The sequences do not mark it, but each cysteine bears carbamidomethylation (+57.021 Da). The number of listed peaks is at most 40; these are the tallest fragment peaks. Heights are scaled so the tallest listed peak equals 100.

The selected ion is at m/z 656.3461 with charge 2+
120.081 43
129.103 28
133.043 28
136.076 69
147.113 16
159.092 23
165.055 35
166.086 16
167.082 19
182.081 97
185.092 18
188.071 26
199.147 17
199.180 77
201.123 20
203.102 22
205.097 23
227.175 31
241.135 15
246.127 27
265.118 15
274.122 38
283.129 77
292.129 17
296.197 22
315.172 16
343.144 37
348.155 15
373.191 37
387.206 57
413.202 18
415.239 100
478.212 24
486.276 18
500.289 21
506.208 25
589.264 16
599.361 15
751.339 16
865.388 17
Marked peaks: 182.081 y1 +Y | 283.129 y2 +T | 227.175 b2 +LI | 387.206 b3 +C | 500.289 b4 +L | 599.361 b5 +V | 265.118 y2-H2O | 199.180 a2 | 373.191 int CLV | 486.276 int ICLV | 133.043 imm. C(cam) | 136.076 imm. Y
Putative peptide: LICLVTDLTTY, confident, 99%
Modifications: only the fixed ones | Molecular formula: C59H98N12O19S | Error: -1.2 ppm | Explained intensity: 43% | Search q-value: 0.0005 | Measured neutral mass: 1310.678 Da | Order taken from the database: T6-T9

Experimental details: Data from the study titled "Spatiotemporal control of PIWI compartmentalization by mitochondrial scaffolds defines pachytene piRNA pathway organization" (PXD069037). Material from Mus musculus was analysed. The study asks how the mitochondrial scaffold protein ASZ1 organises pachytene piRNA biogenesis. ASZ1 was immunoprecipitated from adult wild-type mouse testes, with rabbit IgG as the control, and co-purifying proteins were identified by mass spectrometry. The sample: material: testis; genotype: wild type; time: adult; extract: immunoprecipitate. The digestion used trypsin. The data come from Q Exactive. These are deconvoluted peaks, so an ion of higher charge, the precursor included, can appear at its 1+ m/z.